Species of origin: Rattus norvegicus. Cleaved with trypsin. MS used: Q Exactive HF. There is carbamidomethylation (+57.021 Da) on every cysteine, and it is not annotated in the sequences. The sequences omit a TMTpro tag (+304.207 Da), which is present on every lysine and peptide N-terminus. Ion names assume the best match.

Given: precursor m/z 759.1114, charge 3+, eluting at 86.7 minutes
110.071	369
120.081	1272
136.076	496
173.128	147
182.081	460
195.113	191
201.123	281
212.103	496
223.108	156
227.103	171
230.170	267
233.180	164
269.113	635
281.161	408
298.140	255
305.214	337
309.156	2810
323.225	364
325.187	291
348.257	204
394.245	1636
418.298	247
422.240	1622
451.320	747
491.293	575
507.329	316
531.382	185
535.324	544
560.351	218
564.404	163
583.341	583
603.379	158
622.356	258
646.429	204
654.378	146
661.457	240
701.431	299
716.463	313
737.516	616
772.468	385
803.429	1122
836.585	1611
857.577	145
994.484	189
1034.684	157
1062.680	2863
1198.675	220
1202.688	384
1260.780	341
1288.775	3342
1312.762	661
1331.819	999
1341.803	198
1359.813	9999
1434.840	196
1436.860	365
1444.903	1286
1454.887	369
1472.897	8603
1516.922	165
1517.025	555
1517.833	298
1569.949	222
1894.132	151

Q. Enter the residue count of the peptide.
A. It contains 15 residues.

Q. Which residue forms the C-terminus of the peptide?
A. Y, tyrosine.

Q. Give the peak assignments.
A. 136.076 Imm-Y | 173.128 internal LS-CO | 182.081 y1 | 195.113 internal PP | 201.123 internal LS | 212.103 internal PN | 227.103 internal PE | 269.113 y2 | 298.140 internal PEA | 305.214 intact tag | 309.156 internal PPN | 325.187 internal PNI | 422.240 internal IPPN | 535.324 internal PPNIL | 622.356 internal PPNILS | 737.516 b1 | 803.429 y7 | 836.585 b2 | 1034.684 a4 | 1062.680 b4 | 1260.780 a6 | 1288.775 b6 | 1331.819 a7 | 1341.803 b7-H2O | 1359.813 b7 | 1444.903 a8 | 1454.887 b8-H2O | 1472.897 b8 | 1569.949 b9 | 1894.132 b12

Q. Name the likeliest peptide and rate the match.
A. KVPEPEAIPPNILSY
Confidence: 99%
Close rivals: n/a

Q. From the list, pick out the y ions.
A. y1, y2 and y7.